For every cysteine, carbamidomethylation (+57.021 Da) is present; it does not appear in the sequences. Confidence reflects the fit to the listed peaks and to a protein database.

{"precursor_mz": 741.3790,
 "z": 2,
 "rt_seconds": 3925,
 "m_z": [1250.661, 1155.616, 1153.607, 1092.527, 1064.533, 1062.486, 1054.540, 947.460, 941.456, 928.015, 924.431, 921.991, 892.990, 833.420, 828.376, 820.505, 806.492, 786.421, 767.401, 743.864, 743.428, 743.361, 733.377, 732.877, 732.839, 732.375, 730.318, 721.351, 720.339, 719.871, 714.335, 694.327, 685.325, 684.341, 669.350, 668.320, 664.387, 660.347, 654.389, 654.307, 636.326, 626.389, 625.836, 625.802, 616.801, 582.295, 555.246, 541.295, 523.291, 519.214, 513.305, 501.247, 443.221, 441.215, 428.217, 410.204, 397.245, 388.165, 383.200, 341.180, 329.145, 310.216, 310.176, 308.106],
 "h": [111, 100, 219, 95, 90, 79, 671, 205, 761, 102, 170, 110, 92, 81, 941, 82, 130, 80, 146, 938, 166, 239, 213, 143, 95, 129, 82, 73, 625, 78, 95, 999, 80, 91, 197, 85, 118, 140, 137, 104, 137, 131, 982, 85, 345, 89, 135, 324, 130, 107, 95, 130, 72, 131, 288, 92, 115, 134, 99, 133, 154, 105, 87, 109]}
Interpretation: SGSPVLLNCLMYK (0.99)
Molecular formula: C65H108N16O19S2
Error: +1.1 ppm
Share of listed intensity explained: 52%
Cleavages seen: 9 of 12
Observed mass: 1480.743 Da
Stretches of unproven order: S1-G2, C9-L10, Y12-K13
Ion assignments:
310.176 y(2)
329.145 b(4)
341.180 int(GSPV)
388.165 int(LNC)
397.245 int(SPVL)
410.204 b(5)-H2O
428.217 b(5)
441.215 y(3)
501.247 int(LLNC)
513.305 a(6)
523.291 b(6)-H2O
541.295 b(6)
625.836 y(10)(2+)
626.389 a(7)
654.389 b(7)
660.347 y(11)-H2O(2+)
669.350 y(11)(2+)
714.335 y(5)
732.375 precursor-H2O(2+)
732.877 precursor-H2O(2+) iso1
733.377 precursor-H2O(2+) iso2
828.376 y(6)
924.431 y(7)-NH3
941.456 y(7)
1054.540 y(8)
1153.607 y(9)
1250.661 y(10)

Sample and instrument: Taxon: Adineta vaga. The proteins underwent trypsin digestion. The instrument used was timsTOF Pro.